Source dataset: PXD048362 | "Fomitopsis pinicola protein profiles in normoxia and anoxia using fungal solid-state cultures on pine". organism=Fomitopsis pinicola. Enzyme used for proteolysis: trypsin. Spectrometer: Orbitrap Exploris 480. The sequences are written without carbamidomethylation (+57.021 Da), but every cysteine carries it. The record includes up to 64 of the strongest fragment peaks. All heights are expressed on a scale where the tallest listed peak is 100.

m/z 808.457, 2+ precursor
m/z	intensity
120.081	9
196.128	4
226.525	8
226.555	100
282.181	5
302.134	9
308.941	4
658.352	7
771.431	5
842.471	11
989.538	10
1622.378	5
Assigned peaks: 658.352 (y6+) | 771.431 (y7+ +I) | 842.471 (y8+ +A) | 989.538 (y9+ +F) | 302.134 (b3+ +SVD) | 282.181 (internal-AIP) | 120.081 (imm F)
Candidate: SVDVLLFAIPTEGVR
Assignment confidence: probable, 90%
Chemical formula: C74H122N18O22; Share of listed intensity explained: 32%; Source protein: Glycerol-3-phosphate dehydrogenase [NAD(+)] (FOMPIDRAFT_1058375, S8G133); Residues: 75-89; Precursor neutral mass: 1614.899 Da; Order not shown by the fragments: S1-D3, V4-L6, P10-R15